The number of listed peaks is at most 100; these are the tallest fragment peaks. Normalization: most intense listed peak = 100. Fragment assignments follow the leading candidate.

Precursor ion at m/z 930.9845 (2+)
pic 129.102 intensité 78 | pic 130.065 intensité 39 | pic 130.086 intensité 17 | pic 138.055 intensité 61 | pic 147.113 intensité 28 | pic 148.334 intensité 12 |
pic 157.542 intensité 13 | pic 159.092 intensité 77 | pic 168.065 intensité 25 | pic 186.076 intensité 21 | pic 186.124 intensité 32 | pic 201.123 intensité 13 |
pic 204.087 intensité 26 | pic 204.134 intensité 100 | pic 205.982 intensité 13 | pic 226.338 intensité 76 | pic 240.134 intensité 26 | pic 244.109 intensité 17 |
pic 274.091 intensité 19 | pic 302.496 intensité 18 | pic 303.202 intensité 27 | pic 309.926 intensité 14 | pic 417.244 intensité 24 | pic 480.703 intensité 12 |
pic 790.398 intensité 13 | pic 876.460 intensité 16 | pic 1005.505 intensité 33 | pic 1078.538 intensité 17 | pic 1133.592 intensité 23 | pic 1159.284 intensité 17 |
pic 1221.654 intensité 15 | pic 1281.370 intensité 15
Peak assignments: 147.113 y1, 204.134 y2, 303.202 y3, 417.244 y4, 876.460 y8, 1005.505 y9, 1133.592 y10, 201.123 b2, 129.102 y1-18, 130.086 y1-17, 186.124 y2-18, 240.134 b3-18, 244.109 internal-GW, 159.092 immonium W
Peptide call: VTGWGNLKETWTANVGK [high, 99%]
Modifications: none
Formula: C84H129N23O25
Cleavages seen: 8 of 16
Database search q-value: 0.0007
Organism: Homo sapiens
Neutral mass: 1859.954 Da
Residues the ladder does not order: V1-T2, G3-L7, T10-A13

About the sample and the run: The sample under study is from Homo sapiens. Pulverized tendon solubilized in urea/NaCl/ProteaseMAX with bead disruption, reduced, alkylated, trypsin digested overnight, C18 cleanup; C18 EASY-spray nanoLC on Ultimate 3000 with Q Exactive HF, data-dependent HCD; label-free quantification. Experimental condition: material: Achilles tendon biopsy; clinical group: acute Achilles tendon rupture; method: C18 nanoLC, Q Exactive HF, data-dependent HCD. Enzyme: trypsin. Ions fragmented via HCD.